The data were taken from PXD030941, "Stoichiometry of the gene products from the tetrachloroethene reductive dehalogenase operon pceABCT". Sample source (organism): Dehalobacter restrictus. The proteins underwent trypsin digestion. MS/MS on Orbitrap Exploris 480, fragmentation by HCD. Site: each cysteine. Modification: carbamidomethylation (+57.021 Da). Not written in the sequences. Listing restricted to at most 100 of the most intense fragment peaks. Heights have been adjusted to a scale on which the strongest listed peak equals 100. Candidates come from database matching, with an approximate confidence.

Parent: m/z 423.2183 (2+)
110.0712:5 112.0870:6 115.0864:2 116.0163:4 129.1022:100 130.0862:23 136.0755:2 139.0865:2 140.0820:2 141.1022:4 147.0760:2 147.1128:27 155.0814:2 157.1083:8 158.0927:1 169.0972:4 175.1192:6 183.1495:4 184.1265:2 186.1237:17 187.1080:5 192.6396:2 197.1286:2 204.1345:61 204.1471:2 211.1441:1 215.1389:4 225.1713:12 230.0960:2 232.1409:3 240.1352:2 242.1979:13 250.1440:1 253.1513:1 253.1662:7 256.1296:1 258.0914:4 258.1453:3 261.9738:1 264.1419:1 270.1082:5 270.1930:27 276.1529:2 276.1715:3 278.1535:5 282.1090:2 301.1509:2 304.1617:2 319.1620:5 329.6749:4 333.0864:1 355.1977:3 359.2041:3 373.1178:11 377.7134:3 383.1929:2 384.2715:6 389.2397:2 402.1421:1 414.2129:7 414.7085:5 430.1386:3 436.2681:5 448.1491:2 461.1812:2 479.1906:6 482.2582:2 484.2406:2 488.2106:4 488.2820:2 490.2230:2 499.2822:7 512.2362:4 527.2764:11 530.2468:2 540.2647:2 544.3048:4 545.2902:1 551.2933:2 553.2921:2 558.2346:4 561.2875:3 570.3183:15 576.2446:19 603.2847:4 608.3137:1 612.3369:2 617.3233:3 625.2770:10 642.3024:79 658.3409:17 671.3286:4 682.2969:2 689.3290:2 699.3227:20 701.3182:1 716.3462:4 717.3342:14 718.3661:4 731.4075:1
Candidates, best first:
#1 RIPCDGK: 99%
Monoisotopic mass: 844.4225 Da
Mass error: -0.6 ppm
Matched intensity: 69%
Bond coverage: 6 of 6
Protein match: Citrate synthase (GQ588_13900, A0A857DNS5)
Residues: 68-74
Protein's organism: Dehalobacter restrictus
Observed mass: 844.422 Da
Order not shown by the fragments: none
Labelled peaks:
mz,ion
112.0870,Imm-R-NH3
129.1022,y1-H2O
130.0862,y1-NH3
147.1128,y1
183.1495,internal IP-CO
186.1237,y2-H2O
187.1080,y2-NH3
204.1345,y2
211.1441,internal IP
230.0960,internal PC-CO
242.1979,a2
253.1662,b2-NH3
258.0914,internal PC
264.1419,b4^2+
270.1930,b2
301.1509,y3-H2O
319.1620,y3
333.0864,internal CDG
373.1178,internal PCD
414.2129,precursor-H2O^2+
414.7085,precursor-NH3^2+
430.1386,internal PCDG
461.1812,y4-H2O
479.1906,y4
499.2822,a4
527.2764,b4
558.2346,y5-H2O
576.2446,y5
625.2770,b5-NH3
642.3024,b5
671.3286,a6
682.2969,b6-NH3
689.3290,y6
699.3227,b6